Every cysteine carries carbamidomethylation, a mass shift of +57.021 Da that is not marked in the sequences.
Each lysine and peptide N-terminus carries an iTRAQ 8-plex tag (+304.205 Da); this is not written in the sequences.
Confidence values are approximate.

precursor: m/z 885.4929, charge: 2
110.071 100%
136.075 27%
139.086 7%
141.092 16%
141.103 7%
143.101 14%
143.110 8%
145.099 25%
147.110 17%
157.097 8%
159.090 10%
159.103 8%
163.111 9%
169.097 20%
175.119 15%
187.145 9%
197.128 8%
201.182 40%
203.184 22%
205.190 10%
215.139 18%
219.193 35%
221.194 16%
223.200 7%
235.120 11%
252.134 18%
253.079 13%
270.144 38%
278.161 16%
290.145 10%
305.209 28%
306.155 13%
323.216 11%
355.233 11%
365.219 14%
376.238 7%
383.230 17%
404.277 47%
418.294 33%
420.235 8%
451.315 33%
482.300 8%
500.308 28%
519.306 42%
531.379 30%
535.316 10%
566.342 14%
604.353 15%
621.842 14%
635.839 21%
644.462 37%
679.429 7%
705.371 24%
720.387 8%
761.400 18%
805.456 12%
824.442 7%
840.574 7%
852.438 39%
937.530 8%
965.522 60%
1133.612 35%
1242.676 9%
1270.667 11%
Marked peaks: 500.308 -> y5, 805.456 -> y8 +PAH, 404.277 -> b1 +V, 519.306 -> b2 +D, 705.371 -> b4 +GE, 852.438 -> b5 +F, 965.522 -> b6 +L, 1133.612 -> b8 +PA, 1270.667 -> b9 +H, 635.839 -> b9²⁺, 482.300 -> y5-H2O, 761.400 -> b12-H2O²⁺, 824.442 -> a5, 937.530 -> a6, 1242.676 -> a9, 252.134 -> internal PAT-H2O, 270.144 -> internal PAT, 306.155 -> internal PAH, 383.230 -> internal PATL, 110.071 -> Imm-H
First choice: VDGEFLPAHPATLV
Est. probability: 99%
PTMs: only the fixed ones | Elemental formula: C75[13C]7H128N19[15N]O23 | Theoretical neutral mass: 1768.9666 Da | Mass error: +2.6 ppm | Matched intensity: 45% | Cleavages seen: 7 of 13 | Residues the ladder does not order: G3-E4, P7-A8, P10-V14

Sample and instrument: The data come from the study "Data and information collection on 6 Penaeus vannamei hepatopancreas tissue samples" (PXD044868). Organism: Penaeus vannamei. Conditions of this sample: material: hepatopancreas; treatment: white spot syndrome virus infection; time: 12 h post infection. Digested with trypsin. Recorded on Q Exactive HF.